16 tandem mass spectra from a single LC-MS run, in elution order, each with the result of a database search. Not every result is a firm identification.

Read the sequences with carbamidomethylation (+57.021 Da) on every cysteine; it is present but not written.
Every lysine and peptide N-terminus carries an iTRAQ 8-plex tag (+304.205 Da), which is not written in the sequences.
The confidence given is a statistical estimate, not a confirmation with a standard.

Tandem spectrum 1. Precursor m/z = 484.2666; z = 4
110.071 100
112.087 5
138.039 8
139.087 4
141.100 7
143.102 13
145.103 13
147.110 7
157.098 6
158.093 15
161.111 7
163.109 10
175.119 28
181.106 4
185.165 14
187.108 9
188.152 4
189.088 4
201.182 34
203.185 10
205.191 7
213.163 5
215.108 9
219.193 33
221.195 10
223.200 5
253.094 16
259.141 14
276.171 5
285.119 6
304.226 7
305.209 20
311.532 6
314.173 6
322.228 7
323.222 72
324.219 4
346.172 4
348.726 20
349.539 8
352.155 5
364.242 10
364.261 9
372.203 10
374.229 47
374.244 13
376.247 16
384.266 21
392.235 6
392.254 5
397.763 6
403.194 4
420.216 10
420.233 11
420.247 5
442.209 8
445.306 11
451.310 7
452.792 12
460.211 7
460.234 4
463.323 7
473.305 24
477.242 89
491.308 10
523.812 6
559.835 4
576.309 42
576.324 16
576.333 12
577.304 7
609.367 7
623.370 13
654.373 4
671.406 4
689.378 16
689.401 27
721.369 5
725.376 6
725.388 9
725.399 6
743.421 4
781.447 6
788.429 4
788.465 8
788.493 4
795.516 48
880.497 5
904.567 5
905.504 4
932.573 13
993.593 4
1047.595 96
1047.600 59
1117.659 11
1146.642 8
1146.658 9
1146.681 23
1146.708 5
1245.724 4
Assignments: none made
Hits: unidentified

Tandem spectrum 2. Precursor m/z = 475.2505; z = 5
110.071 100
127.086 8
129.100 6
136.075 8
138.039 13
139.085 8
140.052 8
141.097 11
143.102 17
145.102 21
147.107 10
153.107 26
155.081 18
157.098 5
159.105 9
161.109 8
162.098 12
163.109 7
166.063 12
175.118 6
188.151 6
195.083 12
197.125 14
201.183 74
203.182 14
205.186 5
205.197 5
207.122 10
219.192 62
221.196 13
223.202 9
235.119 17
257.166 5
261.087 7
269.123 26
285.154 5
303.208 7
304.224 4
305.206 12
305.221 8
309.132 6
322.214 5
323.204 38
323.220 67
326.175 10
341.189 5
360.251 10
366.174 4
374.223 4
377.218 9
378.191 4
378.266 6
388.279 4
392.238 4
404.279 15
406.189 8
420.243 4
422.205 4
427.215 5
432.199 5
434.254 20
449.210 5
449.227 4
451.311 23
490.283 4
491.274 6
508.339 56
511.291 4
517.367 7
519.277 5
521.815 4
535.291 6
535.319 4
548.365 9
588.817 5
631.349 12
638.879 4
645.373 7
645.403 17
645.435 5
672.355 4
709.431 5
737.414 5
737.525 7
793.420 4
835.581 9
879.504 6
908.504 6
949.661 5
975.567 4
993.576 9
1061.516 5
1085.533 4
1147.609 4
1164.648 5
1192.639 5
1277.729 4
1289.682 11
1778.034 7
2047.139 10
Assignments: Imm-H at 110.07; Imm-Y at 136.08; y3^2+ at 323.20; b1 at 392.24; y1 at 451.31; y2 at 508.34; y3 at 645.40; y5 at 879.50; y6-17 at 975.57; b8-18 at 1147.61
Hits: {"SGQPYTVQTNIYAHGK": "less likely"}

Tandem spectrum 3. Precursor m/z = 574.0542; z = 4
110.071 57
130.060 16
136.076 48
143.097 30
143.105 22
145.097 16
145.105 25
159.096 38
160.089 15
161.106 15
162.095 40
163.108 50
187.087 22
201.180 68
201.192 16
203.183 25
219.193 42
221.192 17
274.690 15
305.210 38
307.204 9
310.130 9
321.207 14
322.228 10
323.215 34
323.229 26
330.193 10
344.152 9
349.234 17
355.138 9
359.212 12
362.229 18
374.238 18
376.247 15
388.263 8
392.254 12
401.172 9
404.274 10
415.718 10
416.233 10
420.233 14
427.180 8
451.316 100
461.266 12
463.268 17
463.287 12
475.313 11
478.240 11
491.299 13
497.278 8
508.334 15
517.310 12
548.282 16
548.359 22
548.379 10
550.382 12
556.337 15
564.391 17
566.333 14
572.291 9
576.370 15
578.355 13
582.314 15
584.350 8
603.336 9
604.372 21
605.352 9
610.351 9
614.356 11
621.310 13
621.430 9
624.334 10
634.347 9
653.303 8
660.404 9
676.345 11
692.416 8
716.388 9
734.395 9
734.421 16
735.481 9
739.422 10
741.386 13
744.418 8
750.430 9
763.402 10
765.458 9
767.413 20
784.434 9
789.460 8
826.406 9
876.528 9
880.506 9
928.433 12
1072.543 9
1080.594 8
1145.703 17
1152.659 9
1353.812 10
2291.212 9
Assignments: none made
Hits: unidentified

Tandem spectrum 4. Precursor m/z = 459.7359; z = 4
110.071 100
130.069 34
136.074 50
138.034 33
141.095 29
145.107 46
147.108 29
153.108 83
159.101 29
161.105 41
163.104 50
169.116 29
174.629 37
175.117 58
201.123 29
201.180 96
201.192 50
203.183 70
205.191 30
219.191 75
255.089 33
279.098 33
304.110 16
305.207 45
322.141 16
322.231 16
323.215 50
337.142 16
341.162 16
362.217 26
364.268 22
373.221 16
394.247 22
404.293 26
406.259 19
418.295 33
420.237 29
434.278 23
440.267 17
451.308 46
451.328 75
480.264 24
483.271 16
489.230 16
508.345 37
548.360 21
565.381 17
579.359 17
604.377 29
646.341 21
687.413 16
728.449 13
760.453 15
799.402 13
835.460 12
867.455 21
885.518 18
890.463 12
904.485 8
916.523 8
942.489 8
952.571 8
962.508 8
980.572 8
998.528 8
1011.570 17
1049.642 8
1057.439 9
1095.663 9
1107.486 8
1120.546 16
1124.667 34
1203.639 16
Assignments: none made
Hits: none found

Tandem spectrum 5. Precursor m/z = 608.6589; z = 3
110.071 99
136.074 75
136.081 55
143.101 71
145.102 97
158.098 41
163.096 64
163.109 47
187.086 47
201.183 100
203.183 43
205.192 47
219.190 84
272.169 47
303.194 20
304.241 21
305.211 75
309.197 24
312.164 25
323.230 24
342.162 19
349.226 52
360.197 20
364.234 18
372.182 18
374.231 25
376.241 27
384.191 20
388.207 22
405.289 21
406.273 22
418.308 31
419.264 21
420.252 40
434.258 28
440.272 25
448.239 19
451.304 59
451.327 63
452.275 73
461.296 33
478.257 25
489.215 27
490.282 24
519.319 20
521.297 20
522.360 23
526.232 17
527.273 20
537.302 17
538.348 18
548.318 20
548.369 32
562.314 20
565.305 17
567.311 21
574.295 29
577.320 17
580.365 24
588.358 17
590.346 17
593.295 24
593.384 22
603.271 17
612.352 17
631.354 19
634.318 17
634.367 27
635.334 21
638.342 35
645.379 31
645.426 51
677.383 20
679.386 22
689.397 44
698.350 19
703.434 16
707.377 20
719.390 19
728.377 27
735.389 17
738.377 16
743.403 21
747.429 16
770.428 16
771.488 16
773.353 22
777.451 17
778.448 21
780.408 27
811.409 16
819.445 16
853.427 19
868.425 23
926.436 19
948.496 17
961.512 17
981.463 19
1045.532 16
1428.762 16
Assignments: b1 at 434.26; y1 at 451.33; y6^2+ at 478.26; b2 at 521.30; y2 at 522.36; b3 at 635.33; y4 at 770.43
Hits: {"ESNFSANTM[Oxidation]AK": "about even"}

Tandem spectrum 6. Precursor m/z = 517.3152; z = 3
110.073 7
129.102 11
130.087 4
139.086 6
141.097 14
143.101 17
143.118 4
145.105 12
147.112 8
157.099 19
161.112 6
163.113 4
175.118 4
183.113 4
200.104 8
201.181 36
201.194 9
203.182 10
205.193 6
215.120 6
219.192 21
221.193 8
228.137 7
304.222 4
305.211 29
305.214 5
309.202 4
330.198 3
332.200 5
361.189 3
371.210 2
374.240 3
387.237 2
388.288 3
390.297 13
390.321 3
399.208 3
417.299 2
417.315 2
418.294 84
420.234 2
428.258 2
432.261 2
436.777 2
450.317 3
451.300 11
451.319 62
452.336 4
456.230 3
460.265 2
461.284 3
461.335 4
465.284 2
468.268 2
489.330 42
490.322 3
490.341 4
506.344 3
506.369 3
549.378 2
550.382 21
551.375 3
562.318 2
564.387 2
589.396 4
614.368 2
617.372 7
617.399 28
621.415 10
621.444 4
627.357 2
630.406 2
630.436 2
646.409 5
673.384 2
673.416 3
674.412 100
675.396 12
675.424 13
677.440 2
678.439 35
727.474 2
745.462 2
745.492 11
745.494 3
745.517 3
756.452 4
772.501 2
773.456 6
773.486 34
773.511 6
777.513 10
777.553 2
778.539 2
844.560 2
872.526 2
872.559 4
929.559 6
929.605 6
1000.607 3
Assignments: none made
Hits: unknown

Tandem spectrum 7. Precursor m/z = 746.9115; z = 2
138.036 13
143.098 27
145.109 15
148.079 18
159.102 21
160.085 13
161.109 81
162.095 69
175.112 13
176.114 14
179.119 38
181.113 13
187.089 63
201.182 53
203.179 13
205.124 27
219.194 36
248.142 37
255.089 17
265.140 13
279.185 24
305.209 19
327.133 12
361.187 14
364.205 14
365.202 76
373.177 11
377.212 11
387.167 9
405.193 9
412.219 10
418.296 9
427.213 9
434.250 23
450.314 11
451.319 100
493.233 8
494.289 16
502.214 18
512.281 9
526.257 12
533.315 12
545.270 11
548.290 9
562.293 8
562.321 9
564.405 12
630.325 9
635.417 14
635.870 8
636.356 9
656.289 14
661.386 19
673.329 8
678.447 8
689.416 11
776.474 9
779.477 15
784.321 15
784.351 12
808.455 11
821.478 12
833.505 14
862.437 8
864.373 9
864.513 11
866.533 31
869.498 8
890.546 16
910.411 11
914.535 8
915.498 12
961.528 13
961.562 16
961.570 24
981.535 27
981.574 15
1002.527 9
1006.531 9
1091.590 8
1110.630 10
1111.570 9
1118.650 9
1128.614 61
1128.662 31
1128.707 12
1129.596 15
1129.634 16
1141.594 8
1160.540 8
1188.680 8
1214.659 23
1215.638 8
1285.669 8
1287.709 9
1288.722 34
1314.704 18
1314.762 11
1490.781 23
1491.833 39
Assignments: none made
Hits: not identified

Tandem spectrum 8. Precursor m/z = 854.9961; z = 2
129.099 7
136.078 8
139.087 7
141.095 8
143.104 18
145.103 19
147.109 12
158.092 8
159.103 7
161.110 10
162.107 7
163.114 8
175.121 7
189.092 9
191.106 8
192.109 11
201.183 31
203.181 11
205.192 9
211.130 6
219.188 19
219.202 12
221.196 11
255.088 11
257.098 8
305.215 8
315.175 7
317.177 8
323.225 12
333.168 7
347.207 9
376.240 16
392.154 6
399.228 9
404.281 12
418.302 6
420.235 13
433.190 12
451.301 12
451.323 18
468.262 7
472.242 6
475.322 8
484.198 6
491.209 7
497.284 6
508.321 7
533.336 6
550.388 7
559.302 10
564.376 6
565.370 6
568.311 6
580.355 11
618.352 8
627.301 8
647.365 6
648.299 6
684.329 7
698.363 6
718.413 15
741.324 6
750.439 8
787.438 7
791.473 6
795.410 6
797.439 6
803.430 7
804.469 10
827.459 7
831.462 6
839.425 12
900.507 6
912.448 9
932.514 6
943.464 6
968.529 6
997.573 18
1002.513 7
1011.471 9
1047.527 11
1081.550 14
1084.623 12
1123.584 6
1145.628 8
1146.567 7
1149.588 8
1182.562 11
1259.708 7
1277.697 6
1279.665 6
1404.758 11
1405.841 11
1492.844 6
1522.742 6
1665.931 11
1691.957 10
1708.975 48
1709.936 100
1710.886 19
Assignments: none made
Hits: not identified

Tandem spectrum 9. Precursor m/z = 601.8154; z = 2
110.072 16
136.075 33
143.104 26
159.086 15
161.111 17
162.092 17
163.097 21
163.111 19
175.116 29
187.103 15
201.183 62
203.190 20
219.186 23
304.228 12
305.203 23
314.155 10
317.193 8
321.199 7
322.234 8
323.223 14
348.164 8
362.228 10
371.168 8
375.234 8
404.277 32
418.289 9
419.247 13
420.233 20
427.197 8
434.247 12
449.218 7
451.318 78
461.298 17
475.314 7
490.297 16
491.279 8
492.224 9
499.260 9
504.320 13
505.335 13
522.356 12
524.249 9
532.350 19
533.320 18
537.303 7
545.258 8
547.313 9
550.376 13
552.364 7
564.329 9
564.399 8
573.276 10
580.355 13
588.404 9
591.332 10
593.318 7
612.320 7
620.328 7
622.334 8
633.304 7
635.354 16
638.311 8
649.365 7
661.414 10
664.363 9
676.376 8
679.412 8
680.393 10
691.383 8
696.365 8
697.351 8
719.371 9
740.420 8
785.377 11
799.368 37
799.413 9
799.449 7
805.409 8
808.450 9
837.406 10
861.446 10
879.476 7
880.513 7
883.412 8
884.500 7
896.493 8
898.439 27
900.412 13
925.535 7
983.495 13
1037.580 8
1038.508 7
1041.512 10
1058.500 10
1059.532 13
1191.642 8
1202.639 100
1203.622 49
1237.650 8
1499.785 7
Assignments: y1 at 175.12; b1 at 404.28; b2 at 461.30; y4 at 524.25; b3 at 532.35; parent-17^2+ at 593.32; b4 at 679.41; y7 at 799.37; parent at 1202.64
Hits: {"VGAFSFDR": "about even"}

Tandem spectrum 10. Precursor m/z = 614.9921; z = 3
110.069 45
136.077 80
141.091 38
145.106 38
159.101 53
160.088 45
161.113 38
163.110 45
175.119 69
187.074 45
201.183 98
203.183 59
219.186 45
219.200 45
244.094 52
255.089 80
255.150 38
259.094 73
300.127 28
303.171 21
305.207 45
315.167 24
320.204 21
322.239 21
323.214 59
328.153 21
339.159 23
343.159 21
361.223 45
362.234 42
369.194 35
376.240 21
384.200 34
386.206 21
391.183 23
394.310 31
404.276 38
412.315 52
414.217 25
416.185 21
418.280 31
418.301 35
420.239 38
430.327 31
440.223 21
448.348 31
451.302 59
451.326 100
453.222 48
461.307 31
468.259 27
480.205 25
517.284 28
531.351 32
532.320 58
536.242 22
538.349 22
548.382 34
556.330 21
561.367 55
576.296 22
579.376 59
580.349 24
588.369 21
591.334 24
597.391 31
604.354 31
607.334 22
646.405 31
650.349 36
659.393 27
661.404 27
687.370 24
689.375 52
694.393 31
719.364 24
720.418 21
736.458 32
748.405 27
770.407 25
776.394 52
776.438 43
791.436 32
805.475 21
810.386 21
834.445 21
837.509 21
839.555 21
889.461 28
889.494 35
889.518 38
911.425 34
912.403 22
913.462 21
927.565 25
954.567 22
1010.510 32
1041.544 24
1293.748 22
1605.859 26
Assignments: none made
Hits: unknown

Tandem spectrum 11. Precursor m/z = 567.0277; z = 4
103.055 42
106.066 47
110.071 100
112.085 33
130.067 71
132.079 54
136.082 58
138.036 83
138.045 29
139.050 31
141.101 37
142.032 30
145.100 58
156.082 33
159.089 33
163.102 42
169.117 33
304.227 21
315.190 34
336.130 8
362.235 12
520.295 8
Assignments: none made
Hits: no confident match

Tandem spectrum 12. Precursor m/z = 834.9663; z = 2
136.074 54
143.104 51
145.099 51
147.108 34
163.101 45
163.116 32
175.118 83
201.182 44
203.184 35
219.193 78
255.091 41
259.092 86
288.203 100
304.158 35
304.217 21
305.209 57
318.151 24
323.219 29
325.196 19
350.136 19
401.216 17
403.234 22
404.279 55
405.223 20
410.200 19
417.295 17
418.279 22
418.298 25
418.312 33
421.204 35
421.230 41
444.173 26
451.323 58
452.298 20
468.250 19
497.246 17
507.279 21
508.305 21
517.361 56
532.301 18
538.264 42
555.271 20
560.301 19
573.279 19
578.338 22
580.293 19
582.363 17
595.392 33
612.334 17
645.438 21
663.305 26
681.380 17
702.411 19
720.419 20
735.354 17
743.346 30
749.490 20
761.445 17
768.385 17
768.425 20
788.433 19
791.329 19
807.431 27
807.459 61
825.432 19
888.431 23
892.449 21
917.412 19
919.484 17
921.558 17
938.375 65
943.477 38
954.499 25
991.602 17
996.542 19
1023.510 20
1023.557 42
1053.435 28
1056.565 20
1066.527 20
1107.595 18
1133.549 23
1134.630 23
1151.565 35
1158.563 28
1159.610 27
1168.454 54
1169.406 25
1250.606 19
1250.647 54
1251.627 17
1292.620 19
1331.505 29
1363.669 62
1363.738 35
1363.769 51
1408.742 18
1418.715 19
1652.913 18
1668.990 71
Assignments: none made
Hits: no reliable match

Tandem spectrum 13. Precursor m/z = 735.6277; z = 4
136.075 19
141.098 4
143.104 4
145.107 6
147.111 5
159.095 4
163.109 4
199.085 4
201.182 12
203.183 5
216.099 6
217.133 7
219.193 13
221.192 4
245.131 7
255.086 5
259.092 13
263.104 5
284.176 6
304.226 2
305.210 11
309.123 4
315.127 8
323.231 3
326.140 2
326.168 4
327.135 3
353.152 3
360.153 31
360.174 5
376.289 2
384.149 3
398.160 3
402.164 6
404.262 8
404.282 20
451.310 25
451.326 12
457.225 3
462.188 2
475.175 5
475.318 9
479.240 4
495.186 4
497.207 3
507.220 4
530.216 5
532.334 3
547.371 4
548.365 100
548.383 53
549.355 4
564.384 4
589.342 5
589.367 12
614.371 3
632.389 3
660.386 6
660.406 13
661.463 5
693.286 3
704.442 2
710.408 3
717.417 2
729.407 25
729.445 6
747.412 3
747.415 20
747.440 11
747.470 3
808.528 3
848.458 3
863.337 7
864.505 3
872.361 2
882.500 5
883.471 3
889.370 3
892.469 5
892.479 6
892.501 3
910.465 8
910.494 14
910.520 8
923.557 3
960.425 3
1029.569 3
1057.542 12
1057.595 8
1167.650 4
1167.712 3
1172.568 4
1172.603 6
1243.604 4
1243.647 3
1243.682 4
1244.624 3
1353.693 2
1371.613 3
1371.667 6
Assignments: none made
Hits: unknown

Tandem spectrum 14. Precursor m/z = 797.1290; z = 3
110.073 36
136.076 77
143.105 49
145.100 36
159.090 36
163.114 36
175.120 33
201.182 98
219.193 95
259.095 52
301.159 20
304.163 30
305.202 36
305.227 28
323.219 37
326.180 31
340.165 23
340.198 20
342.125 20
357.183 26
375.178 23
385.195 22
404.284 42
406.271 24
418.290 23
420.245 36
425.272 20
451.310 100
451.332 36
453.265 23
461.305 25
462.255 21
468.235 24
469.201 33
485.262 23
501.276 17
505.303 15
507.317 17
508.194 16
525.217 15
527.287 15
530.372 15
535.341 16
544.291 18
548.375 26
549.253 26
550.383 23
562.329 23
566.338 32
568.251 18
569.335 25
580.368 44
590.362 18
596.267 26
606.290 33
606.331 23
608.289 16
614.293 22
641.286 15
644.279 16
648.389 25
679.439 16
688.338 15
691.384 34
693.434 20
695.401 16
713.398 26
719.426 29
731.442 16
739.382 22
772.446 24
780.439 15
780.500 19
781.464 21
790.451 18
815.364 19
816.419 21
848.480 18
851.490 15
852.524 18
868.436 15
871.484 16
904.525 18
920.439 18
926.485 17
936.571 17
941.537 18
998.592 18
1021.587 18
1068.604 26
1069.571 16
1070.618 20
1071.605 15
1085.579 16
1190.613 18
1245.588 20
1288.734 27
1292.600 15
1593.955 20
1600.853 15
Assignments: none made
Hits: no confident match

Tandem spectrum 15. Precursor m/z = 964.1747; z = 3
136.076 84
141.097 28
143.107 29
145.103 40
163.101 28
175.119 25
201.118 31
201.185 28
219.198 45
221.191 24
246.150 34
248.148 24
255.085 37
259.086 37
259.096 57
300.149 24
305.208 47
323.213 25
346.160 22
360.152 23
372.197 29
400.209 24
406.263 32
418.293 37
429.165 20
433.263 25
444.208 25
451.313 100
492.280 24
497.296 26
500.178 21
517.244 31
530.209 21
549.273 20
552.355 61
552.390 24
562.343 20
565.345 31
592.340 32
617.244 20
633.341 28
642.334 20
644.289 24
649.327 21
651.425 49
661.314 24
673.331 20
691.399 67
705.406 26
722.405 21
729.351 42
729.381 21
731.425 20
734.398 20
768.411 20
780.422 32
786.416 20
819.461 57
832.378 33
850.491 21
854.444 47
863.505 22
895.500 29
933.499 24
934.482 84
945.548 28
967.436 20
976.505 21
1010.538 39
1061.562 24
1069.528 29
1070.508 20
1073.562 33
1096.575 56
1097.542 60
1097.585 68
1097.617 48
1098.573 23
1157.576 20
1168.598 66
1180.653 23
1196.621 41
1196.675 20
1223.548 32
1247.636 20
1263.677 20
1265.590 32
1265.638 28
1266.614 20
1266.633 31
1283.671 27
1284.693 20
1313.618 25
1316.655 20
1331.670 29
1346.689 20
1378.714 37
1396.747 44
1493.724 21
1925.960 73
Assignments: Imm-Y at 136.08; b1 at 406.26; y1 at 451.31; y10-18^2+ at 633.34; y10^2+ at 642.33; y4-17 at 722.41; b6 at 934.48; b7 at 1097.54; y8 at 1097.62; b8 at 1196.62; y10-17 at 1266.63; y10 at 1283.67
Hits: {"TDGQDLYVRLAAADIGSTSSNK": "less likely"}

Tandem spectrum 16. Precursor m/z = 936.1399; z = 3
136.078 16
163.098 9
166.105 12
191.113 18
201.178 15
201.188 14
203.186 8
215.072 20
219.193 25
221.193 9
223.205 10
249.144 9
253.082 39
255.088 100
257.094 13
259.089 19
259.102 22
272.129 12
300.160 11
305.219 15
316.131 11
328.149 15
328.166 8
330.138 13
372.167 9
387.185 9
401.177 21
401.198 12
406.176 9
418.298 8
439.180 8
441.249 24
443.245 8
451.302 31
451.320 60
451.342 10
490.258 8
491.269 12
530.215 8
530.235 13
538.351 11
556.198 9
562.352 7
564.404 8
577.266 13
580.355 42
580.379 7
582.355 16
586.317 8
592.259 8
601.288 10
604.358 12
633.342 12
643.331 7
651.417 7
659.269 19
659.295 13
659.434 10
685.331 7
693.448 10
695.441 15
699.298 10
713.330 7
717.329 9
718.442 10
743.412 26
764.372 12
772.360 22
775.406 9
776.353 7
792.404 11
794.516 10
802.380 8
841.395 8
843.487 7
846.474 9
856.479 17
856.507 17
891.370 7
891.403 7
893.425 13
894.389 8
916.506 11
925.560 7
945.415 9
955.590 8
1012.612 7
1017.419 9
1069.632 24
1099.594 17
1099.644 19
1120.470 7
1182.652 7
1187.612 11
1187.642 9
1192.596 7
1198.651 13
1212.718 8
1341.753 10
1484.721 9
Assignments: none made
Hits: no confident match

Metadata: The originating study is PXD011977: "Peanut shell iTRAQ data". Organism of origin: Arachis hypogaea. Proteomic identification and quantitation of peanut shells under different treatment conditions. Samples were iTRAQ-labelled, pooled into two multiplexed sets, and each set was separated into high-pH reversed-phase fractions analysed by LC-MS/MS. Experimental condition: run type: fraction series; material: shell; extract: high-pH reversed-phase peptide fraction; itraq channels: mixed treatment conditions. The proteins were cleaved with trypsin. The peptides were measured on TripleTOF 5600.